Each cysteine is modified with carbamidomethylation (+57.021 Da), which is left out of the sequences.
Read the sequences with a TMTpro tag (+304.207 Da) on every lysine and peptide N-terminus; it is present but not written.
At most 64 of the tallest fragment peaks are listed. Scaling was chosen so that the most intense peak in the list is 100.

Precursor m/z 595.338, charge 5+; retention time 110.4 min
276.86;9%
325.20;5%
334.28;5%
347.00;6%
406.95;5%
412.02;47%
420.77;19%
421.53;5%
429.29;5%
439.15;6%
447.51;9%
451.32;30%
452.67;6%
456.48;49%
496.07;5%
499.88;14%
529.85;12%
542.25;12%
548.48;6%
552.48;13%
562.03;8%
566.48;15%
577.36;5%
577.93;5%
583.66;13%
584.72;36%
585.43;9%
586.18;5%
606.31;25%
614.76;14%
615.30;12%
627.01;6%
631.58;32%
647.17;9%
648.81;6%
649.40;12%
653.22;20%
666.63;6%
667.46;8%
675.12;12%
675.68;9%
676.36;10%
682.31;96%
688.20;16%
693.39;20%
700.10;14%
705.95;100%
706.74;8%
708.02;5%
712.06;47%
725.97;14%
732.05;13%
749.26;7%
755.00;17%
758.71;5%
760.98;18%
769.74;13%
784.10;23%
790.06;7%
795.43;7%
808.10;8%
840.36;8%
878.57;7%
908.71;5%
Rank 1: ATESFASDPILYRPVAVALDTK (70%)
Observed mass: 2971.654 Da
Annotated peaks:
456.48 → b6^2
712.06 → y17^3
451.32 → y1
606.31 → b3
693.39 → b4
552.48 → y2
649.40 → y3-H2O
276.86 → y2^2
840.36 → b5
667.46 → y3
878.57 → b13^2
334.28 → y3^2

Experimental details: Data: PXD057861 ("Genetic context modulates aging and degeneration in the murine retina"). Organism of origin: Mus musculus. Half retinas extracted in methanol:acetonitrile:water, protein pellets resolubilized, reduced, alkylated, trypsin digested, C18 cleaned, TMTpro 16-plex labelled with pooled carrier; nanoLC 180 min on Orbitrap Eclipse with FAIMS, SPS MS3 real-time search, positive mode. Experimental condition: material: retina; mixed conditions: nine mouse strains at 4, 12 and 18 months, both sexes, plus pooled carrier channel. Protease used: trypsin. These are CID spectra acquired on Orbitrap Eclipse. Fragment m/z values are accurate only to about 0.5.